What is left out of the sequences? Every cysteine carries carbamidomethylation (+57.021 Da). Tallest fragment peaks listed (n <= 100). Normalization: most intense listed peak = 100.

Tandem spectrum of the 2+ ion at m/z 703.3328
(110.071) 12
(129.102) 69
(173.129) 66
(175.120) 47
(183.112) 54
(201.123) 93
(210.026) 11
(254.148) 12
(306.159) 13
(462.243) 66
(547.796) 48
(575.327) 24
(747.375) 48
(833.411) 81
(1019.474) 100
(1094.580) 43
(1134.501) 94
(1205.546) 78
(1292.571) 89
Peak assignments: a2 (173.129), y1 (175.120), b2-H2O (183.112), b2 (201.123), b3-H2O (254.148), y3 (462.243), y4 (575.327), y6 (833.411), y8 (1019.474), y9 (1134.501), y10 (1205.546), y11 (1292.571)
Candidate peptides:
#1 ISADGEEEITWR: confident
Modified residues: none; Molecular formula: C60H92N16O23; Theoretical neutral mass: 1404.6521 Da; Cleavages seen: 8 of 11

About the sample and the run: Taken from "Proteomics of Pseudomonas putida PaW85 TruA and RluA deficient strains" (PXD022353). This one is from Pseudomonas putida KT2440. The proteins had been digested by trypsin. The instrument in this experiment was LTQ Orbitrap XL.